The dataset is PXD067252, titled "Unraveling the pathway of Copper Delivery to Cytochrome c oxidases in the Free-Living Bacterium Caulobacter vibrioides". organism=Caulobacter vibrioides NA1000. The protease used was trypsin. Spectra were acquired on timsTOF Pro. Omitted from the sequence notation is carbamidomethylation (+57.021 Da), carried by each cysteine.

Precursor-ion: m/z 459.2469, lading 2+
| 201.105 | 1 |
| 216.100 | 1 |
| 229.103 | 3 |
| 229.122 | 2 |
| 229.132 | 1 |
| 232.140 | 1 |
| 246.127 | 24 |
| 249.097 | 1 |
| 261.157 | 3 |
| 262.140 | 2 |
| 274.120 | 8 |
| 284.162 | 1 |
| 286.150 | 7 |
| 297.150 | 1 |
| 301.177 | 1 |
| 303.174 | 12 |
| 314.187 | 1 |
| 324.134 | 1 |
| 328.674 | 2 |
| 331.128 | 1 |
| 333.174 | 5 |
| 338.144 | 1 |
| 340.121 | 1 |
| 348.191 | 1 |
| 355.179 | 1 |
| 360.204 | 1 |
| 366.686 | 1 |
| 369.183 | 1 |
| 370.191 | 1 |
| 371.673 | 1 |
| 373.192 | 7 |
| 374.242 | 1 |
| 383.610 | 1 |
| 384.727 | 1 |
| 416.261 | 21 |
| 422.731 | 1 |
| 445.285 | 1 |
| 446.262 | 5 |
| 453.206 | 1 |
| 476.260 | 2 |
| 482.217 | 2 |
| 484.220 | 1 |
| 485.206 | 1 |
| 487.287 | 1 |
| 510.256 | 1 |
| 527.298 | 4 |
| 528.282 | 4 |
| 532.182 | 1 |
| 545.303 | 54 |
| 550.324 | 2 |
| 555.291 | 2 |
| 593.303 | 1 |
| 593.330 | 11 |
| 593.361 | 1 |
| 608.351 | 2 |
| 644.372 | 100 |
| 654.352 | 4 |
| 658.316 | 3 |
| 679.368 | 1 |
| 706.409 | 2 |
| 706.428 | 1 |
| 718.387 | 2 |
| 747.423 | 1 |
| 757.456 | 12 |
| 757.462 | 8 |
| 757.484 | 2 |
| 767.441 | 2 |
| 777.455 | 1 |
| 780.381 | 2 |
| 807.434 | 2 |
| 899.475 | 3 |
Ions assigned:
* 232.140 = y2+ +GR
* 303.174 = y3+ +A
* 416.261 = y4+ +L
* 545.303 = y5+ +E
* 644.372 = y6+ +V
* 757.456 = y7+ +L
* 274.120 = b2+ +CL
* 373.192 = b3+ +V
* 286.150 = y3-NH3+
* 527.298 = y5-H2O+
* 528.282 = y5-NH3+
* 355.179 = b3-H2O+
* 484.220 = b4-H2O+
* 246.127 = a2+
Sequence: CLVELAGR - 0.99
PTMs: only the fixed ones
Theoretical neutral mass: 916.4800 Da
Backbone bonds with an ion: 6 of 7
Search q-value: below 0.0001
Protein's organism: Caulobacter vibrioides
Measured neutral mass: 916.479 Da
Order not shown by the fragments: G7-R8